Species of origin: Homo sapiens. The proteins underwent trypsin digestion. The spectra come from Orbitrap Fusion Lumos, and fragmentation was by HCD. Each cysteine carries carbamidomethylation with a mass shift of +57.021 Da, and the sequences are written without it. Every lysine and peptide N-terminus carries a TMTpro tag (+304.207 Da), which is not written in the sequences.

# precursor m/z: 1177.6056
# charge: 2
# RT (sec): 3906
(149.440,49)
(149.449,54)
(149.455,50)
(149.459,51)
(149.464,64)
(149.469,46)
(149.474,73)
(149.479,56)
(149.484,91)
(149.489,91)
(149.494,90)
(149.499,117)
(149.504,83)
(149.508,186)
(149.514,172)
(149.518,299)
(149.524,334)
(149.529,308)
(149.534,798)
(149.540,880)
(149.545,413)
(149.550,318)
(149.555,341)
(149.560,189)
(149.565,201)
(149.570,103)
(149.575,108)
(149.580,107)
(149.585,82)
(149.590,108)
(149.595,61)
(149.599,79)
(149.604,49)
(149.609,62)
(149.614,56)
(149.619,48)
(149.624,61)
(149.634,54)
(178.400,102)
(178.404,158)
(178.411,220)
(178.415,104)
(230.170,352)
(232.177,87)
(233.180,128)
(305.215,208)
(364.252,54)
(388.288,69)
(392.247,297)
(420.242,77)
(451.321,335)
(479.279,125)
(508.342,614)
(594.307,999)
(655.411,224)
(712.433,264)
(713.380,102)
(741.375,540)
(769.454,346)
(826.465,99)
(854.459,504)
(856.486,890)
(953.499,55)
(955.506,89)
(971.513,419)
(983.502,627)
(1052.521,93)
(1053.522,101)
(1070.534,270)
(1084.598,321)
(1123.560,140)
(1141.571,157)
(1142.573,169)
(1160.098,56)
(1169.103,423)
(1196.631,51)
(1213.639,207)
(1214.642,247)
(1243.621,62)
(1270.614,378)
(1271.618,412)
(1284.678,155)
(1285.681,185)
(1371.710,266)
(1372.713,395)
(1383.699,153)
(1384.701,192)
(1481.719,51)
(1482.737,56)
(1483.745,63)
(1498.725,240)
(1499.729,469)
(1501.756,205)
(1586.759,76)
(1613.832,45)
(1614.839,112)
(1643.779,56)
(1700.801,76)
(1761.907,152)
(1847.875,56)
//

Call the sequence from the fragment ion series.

Taking the precursor at m/z 1177.6056 with its charge of 2+, we get a neutral mass of 2353.197 Da.

y ions, from the C-terminus, starting at water plus a proton (19.018):
y1 451.321: +432.303 = K(+304.21)
y2 508.342: +57.021 = G
y3 655.411: +147.069 = F
y4 712.433: +57.022 = G
y5 769.454: +57.021 = G
y6 856.486: +87.032 = S
y7 971.513: +115.027 = D
y8 1084.598: +113.085 = L/I
y9 1213.639: +129.041 = E
y10 1284.678: +71.039 = A
y11 1371.710: +87.032 = S
y13 1613.832: +242.122 = a gap, perhaps E + L/I
Subtracting the last y ion from MH+: 740.37 = an unresolved gap

The b series goes from the N-terminus, and its starting value is a proton (1.007):
b1 392.247: +391.240 = S with the terminal +304.21
b2 479.279: +87.032 = S
b3 594.307: +115.028 = D
b4 741.375: +147.068 = F
b5 854.459: +113.084 = L/I
b6 983.502: +129.043 = E
b7 1070.534: +87.032 = S
b8 1141.571: +71.037 = A
b9 1270.614: +129.043 = E
b10 1383.699: +113.085 = L/I
b11 1498.725: +115.026 = D

The peptide SSDFLESAELDSGGFGK is the match, with a theoretical mass of 2353.193 Da. Telling L from I takes more than these masses.

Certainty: confident
Ions assigned: y1 +K 451.321, y2 +G 508.342, y3 +F 655.411, y4 +G 712.433, y5 +G 769.454, y6 +S 856.486, y7 +D 971.513, y8 +L 1084.598, y9 +E 1213.639, y10 +A 1284.678, y11 +S 1371.710, y13 +LE 1613.832, b1 +S 392.247, b2 +S 479.279, b3 +D 594.307, b4 +F 741.375, b5 +L 854.459, b6 +E 983.502, b7 +S 1070.534, b8 +A 1141.571, b9 +E 1270.614, b10 +L 1383.699, b11 +D 1498.725, y7-H2O 953.499, y12-H2O 1482.737, b7-H2O 1052.521, b8-H2O 1123.560, a1 364.252, a4 713.380, a5 826.465, a6 955.506, prec-NH3^2 1169.103, whole tag 305.215, b7-H2O isotope 1053.522, b8 isotope 1142.573, y9 isotope 1214.642, b9 isotope 1271.618, y10 isotope 1285.681, y11 isotope 1372.713, b10 isotope 1384.701, y12-H2O isotope 1483.745